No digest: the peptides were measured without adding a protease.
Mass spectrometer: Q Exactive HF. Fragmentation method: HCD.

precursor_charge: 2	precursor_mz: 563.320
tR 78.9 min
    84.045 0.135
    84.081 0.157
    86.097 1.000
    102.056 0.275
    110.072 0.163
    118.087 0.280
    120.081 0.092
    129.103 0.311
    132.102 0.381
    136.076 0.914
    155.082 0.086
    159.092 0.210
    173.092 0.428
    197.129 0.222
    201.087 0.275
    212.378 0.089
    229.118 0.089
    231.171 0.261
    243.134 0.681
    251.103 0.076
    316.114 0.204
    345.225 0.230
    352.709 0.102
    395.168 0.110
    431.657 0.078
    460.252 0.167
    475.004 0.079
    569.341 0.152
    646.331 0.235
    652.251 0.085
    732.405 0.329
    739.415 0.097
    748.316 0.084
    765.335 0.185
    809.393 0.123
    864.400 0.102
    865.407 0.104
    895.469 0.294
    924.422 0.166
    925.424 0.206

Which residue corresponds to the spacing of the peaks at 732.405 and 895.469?
The separation is 163.064, consistent with tyrosine (Y) at residue mass 163.063.

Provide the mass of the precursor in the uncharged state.
Taking the proton mass 1.00728 off the m/z and then multiplying by 2 gives 1124.625 Da.

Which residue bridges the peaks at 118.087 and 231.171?
That is a gap of 113.084, so it matches leucine or isoleucine (L/I) (residue mass 113.084).

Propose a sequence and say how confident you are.
1. KLAQQYYLV [99%]

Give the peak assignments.
immonium Q-NH3 84.045; immonium K-NH3 84.081; immonium L/I 86.097; y1 118.087; immonium Y 136.076; y2 231.171; b5 569.341; b6 732.405; b7 895.469

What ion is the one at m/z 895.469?
The ion b7 gives the peak at m/z 895.469; it corresponds to the first 7 residues (KLAQQYY), charge 1+.

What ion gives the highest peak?
m/z 86.097 is assigned as immonium L/I, that is, the immonium ion of leucine or isoleucine.

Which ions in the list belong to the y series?
y1 and y2.

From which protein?
Proteasome subunit alpha type-2 (PSMA2, P25787), residues 92 to 100.